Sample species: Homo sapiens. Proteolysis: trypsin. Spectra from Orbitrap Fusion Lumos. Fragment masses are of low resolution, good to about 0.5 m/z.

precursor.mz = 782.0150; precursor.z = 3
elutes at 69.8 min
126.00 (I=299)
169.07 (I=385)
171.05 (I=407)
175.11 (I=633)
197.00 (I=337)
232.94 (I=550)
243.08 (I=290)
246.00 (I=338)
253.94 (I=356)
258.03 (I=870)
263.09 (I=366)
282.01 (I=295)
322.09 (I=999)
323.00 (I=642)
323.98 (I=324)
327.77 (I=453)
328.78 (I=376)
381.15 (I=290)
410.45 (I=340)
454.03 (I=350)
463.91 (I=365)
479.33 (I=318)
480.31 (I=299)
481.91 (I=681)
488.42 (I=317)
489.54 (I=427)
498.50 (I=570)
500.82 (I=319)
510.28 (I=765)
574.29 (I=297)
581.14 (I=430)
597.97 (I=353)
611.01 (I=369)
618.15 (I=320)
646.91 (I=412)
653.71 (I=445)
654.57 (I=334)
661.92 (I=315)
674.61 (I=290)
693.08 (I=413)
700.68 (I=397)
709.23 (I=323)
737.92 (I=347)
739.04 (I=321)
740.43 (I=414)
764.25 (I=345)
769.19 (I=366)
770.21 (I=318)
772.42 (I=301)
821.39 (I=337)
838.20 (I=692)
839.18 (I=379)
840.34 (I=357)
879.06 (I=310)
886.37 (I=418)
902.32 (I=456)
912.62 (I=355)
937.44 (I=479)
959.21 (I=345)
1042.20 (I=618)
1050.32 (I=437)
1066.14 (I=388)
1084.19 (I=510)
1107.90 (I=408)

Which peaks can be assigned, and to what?
  175.11 y1
  322.09 y2
  574.29 y4
  693.08 b6
  700.68 y12(2+)
  769.19 y13(2+)
  886.37 b16(2+)
  902.32 y7
  1107.90 y19(2+)

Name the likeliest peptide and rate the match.
ESM(ox)DTINHASQLVEQAHDM(ox)R [99%]

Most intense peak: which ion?
For m/z 322.09, the assignment is y2: the last 2 residues (MR), charge 1+.

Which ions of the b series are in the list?
b6 and b16.

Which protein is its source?
Laminin subunit alpha-4 (LAMA4, Q16363), residues 373 to 392.